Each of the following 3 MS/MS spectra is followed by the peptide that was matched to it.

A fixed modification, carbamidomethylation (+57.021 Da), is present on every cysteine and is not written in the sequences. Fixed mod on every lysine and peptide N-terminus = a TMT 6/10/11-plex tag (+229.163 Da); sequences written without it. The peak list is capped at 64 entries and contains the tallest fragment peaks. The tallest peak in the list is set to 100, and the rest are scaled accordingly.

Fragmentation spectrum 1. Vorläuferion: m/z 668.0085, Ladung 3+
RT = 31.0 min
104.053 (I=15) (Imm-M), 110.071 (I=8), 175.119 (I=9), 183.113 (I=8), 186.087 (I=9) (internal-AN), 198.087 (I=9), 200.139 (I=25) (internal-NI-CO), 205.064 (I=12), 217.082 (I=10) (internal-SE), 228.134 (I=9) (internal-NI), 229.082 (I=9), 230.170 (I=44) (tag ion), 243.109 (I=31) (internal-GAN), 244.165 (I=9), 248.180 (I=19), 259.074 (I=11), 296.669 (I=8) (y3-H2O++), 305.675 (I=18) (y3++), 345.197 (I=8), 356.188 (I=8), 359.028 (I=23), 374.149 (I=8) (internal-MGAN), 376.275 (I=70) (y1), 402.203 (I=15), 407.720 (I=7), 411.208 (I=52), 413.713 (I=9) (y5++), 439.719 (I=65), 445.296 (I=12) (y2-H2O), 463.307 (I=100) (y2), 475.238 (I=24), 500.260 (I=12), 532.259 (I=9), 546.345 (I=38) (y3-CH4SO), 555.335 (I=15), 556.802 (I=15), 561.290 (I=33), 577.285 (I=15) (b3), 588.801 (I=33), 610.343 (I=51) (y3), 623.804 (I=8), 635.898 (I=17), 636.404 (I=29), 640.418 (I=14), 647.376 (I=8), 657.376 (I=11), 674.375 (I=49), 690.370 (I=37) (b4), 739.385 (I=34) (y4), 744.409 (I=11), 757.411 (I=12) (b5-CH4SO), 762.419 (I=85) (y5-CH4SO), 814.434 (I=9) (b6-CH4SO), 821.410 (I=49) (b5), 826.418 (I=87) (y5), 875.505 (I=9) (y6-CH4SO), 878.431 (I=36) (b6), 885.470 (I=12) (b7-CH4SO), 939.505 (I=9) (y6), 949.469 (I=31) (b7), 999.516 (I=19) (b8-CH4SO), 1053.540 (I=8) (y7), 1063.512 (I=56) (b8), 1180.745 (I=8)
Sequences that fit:
* M[+15.9949]AEIMGANISEM[+15.9949]SK (strong)
* MAEIM[+15.9949]GANISEM[+15.9949]SK (very weak)
Localization is not certain.
Organism: Oceanidesulfovibrio marinus

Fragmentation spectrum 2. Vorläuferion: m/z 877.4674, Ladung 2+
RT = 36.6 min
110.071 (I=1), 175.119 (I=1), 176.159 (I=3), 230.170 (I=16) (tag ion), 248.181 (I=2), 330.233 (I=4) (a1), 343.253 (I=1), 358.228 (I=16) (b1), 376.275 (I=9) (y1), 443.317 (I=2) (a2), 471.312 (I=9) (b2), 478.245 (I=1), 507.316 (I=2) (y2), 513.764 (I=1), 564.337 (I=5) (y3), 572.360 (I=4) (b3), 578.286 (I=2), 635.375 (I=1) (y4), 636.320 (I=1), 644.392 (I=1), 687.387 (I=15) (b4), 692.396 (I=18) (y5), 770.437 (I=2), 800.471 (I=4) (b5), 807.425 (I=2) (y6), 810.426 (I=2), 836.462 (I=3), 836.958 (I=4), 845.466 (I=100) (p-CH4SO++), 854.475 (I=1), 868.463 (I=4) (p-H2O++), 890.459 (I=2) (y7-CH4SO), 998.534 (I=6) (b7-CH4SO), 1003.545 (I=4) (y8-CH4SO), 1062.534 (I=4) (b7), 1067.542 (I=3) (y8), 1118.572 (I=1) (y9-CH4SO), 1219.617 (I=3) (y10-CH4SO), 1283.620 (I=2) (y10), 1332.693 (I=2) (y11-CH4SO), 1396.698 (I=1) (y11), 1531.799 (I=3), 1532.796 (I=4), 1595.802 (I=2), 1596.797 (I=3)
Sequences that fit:
* QITDLM[+15.9949]DGAGMK (very strong)
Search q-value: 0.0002
Organism: Oceanidesulfovibrio marinus

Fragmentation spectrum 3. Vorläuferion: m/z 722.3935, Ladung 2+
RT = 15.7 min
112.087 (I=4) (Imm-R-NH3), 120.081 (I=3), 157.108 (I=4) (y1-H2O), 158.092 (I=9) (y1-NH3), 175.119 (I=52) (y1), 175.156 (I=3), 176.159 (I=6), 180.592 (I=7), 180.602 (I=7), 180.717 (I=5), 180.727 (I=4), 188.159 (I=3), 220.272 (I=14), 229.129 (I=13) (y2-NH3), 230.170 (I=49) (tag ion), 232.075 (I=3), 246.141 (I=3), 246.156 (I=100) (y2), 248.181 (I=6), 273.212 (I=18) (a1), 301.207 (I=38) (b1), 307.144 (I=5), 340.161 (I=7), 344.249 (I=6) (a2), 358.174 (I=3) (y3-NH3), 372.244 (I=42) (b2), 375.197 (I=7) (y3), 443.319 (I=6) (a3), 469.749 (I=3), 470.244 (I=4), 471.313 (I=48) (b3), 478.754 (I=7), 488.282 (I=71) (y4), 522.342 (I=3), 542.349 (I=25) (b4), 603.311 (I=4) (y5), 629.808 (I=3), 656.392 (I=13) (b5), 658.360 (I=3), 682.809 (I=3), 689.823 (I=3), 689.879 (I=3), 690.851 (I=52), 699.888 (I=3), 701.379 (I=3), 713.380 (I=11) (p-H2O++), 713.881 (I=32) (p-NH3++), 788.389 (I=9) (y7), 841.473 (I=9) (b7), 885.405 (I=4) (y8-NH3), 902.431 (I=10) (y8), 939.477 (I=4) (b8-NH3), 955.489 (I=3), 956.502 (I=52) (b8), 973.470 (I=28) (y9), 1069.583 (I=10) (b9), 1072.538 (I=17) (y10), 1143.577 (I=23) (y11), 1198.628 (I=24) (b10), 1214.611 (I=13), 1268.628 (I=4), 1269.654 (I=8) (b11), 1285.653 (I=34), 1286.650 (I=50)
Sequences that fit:
* AAVANGQDIEAR (very strong)
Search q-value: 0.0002
Organism: Oceanidesulfovibrio marinus

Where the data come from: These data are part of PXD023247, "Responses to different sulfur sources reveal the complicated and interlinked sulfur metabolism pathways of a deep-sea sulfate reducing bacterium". Biological source: Oceanidesulfovibrio marinus. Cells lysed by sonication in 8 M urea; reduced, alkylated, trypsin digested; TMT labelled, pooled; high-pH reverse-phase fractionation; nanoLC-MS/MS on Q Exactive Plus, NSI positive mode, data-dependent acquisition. Recorded for this sample: run type: fraction series; strain: CS1; material: cells. Cleaved with trypsin. Fragmentation by HCD; spectra measured on Q Exactive Plus.